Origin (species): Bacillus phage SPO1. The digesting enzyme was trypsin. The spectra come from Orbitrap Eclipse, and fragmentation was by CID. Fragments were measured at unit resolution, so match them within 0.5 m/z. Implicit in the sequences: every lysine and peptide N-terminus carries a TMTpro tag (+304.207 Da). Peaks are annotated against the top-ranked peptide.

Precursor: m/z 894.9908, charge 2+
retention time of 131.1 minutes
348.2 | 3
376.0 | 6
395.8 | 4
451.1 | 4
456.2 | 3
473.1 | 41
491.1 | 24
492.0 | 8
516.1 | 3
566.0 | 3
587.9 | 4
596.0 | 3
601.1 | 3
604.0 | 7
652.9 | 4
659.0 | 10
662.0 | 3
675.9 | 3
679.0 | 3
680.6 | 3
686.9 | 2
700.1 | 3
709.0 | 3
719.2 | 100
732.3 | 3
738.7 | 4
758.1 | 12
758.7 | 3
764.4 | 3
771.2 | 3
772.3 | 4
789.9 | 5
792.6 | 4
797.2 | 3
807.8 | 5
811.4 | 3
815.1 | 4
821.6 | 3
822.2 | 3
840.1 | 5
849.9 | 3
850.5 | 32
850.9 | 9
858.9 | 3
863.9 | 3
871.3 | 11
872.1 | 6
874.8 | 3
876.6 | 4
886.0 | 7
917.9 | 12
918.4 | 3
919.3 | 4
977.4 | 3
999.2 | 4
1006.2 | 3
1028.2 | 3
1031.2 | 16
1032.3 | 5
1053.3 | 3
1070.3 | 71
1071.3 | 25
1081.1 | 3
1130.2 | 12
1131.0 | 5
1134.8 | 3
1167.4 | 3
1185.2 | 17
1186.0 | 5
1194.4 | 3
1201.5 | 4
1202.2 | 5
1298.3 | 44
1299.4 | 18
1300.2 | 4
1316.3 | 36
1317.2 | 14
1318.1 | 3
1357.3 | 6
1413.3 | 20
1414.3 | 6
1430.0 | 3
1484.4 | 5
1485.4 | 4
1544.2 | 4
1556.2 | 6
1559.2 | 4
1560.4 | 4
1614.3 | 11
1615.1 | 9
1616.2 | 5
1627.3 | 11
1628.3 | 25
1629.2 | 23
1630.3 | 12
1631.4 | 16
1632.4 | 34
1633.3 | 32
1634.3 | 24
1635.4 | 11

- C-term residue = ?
  R = arginine.

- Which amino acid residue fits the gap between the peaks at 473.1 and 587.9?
  A residue mass of 115.0, that of aspartate (D), matches the observed gap of 114.8.

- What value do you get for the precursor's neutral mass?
  Neutral mass: 1787.967 Da; formula: (m/z − 1.00728) × 2.

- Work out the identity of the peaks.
  473.1 y4, 587.9 y5 +D, 659.0 y6 +A, 758.1 y7 +V, 871.3 y8 +L, 999.2 y9 +Q, 1070.3 y10 +A, 1185.2 y11 +D, 1298.3 y12 +L, 1413.3 y13 +D, 376.0 b1 +A, 491.1 b2 +D, 604.0 b3 +L, 719.2 b4 +D, 1031.2 b7 +AQL, 1130.2 b8 +V, 1201.5 b9 +A, 1316.3 b10 +D, 1053.3 y10-17, 1167.4 y11-18, 492.0 b2 iso1, 1032.3 b7 iso1, 1071.3 y10 iso1, 1317.2 b10 iso1, 1414.3 y13 iso1

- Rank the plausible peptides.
  ADLDAQLVADNIAR
Certainty: almost certain, 99%

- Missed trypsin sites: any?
  There are none.

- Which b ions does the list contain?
  b1, b2, b3, b4, b7, b8, b9 and b10.